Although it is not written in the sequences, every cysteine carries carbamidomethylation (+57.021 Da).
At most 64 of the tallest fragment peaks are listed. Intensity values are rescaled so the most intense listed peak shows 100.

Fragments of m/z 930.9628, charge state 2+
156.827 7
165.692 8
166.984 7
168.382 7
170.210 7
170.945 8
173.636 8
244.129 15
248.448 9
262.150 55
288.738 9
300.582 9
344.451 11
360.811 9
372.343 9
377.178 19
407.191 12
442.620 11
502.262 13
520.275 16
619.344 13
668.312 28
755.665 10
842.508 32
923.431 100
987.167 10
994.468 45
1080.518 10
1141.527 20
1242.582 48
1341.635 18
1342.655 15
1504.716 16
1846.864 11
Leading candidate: IDKYVTFAPSAPGHDSR, 99%
Modified residues: none; Elemental formula: C83H125N23O26; Theoretical neutral mass: 1859.9166 Da; Precursor error: -3.0 ppm; Backbone bonds with an ion: 9 of 16; Source protein: OmpA/MotB domain protein (Fjoh_0697, A5FM39); Position in protein: 94-110; Protein's organism: Flavobacterium johnsoniae; Measured neutral mass: 1859.911 Da
Peaks accounted for: {"y2": 262.150, "y3": 377.178, "y6": 668.312, "y9": 923.431, "y10": 994.468, "y11": 1141.527, "y12": 1242.582, "y14": 1504.716, "b4": 520.275, "b5": 619.344, "b4-18": 502.262, "DK internal": 244.129, "DKY internal": 407.191}

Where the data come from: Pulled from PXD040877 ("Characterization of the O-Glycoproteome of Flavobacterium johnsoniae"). Sample organism: Flavobacterium johnsoniae UW101. Experimental condition: strain: UW101; extract: SDS-PAGE gel bands, trypsin digest. Protease: trypsin. Source instrument: Orbitrap Fusion Lumos.